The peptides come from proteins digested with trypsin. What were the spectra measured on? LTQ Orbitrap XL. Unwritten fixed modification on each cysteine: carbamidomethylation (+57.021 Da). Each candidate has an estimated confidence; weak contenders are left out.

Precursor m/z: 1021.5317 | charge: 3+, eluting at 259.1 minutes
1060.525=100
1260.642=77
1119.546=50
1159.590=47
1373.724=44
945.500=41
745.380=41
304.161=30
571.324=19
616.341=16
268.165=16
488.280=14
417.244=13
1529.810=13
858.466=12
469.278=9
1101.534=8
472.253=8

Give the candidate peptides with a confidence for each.
GLAQVSMEFGVPVAFGVLTVDSIEQAIER [firm]

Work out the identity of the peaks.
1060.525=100 y9
1260.642=77 y11
1119.546=50 b11
1159.590=47 y10
1373.724=44 y12
945.500=41 y8
745.380=41 y6
304.161=30 y2
571.324=19 internal PVAFGV
616.341=16 y5
268.165=16 internal PVA
488.280=14 y4
417.244=13 y3
1529.810=13 y14
858.466=12 y7
469.278=9 b5
1101.534=8 b11-H2O
472.253=8 internal PVAFG

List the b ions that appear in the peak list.
b5 and b11.

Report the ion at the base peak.
For m/z 1060.525, the assignment is y9: the last 9 residues (DSIEQAIER), charge 1+.

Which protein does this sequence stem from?
6,7-dimethyl-8-ribityllumazine synthase (ribH, Q88QH6), residues 101 to 129.